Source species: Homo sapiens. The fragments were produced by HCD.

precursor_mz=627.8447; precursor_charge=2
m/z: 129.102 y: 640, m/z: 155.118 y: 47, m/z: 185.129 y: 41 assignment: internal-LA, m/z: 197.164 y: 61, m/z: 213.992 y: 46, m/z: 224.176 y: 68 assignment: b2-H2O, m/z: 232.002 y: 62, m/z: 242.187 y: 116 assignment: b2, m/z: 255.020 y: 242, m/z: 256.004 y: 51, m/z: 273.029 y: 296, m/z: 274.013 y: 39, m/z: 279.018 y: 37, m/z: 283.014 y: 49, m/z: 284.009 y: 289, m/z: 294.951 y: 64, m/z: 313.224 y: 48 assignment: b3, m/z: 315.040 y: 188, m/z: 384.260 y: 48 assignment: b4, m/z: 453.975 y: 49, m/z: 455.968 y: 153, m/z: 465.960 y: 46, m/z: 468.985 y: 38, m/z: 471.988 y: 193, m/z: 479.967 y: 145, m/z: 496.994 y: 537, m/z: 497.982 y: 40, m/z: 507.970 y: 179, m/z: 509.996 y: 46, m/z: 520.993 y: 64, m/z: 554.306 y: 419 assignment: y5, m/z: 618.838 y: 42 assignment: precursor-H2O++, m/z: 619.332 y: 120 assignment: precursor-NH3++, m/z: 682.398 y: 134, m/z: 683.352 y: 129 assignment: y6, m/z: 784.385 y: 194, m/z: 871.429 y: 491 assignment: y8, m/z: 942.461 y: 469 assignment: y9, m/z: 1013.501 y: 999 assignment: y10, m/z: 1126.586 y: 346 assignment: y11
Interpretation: KLAASTEPQGPR [0.99]
Modifications: none | Elemental formula: C53H91N17O18 | Precursor error: +1.6 ppm | Share of listed intensity explained: 46% | Bonds covered: 6 of 11 | Taxon: Homo sapiens | Measured neutral mass: 1253.675 Da